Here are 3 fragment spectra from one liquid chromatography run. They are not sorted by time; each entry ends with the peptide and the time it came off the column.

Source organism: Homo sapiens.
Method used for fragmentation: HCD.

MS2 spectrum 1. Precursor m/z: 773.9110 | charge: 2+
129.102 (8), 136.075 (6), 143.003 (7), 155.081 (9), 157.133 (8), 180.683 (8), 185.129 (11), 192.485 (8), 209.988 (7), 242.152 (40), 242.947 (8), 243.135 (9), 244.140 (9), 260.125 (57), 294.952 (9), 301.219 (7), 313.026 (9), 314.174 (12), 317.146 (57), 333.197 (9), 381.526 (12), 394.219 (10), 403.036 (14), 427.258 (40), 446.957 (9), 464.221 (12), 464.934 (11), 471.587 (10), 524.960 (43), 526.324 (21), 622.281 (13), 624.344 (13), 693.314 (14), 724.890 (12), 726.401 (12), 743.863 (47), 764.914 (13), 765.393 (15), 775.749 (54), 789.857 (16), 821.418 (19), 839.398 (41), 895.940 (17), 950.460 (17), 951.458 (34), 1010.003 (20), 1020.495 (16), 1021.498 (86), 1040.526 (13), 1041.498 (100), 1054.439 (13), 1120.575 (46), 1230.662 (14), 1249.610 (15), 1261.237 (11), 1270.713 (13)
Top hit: LALEVAEKAGTFGPGS (confidence 99%)
Fragment ions:
- 155.081: GP internal
- 157.133: a2
- 185.129: b2
- 243.135: LE internal
- 260.125: y3
- 314.174: ALE internal
- 317.146: y4
- 427.258: b4
- 464.221: y5
- 526.324: b5
- 622.281: y7
- 693.314: y8
- 726.401: b7
- 764.914: parent-18(2+)
- 765.393: parent-17(2+)
- 821.418: y9
- 950.460: y10
- 1021.498: y11
- 1120.575: y12
- 1230.662: b12
- 1249.610: y13
Eluted at 47.9 min

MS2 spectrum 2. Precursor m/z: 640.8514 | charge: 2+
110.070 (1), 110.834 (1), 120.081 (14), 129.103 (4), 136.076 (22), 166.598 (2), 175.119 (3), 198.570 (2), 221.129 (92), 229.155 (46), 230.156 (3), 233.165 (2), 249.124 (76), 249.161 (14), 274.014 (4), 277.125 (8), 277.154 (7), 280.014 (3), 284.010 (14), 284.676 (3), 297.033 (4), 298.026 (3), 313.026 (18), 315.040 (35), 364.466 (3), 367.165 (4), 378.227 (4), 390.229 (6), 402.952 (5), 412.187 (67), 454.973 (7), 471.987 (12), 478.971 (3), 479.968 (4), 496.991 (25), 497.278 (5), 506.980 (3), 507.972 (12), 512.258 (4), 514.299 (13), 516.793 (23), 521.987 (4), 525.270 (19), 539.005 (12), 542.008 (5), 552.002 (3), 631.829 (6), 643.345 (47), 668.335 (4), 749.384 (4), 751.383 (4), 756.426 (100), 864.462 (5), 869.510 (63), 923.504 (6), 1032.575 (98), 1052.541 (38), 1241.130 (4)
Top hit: TFYIIEREPL (confidence 99%)
Fragment ions:
- 120.081: Imm-F
- 136.076: Imm-Y
- 221.129: a2
- 229.155: y2
- 249.124: b2
- 249.161: YI-28 internal
- 277.154: YI internal
- 412.187: b3
- 497.278: y4-17
- 514.299: y4
- 516.793: y8(2+)
- 525.270: b4
- 643.345: y5
- 749.384: b6-18
- 756.426: y6
- 869.510: y7
- 923.504: b7
- 1032.575: y8
- 1052.541: b8
Eluted at 55.1 min

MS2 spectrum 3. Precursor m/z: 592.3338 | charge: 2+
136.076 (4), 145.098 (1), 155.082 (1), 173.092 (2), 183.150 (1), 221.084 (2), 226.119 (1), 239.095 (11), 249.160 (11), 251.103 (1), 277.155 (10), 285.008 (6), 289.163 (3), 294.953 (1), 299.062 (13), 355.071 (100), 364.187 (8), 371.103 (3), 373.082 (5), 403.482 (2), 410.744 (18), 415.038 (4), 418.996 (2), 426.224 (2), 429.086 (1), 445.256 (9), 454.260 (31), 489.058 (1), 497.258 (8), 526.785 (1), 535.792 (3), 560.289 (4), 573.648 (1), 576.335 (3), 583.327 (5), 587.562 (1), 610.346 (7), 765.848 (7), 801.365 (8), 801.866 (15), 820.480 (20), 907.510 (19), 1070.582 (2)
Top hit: IYSPIIAHNR (confidence 99%)
Fragment ions:
- 136.076: Imm-Y
- 249.160: a2
- 251.103: YS internal
- 277.155: b2
- 289.163: y2
- 364.187: b3
- 410.744: y7(2+)
- 426.224: y3
- 445.256: y8-18(2+)
- 454.260: y8(2+)
- 497.258: y4
- 526.785: y9-18(2+)
- 535.792: y9(2+)
- 583.327: parent-18(2+)
- 610.346: y5
- 820.480: y7
- 907.510: y8
- 1070.582: y9
Eluted at 35.6 min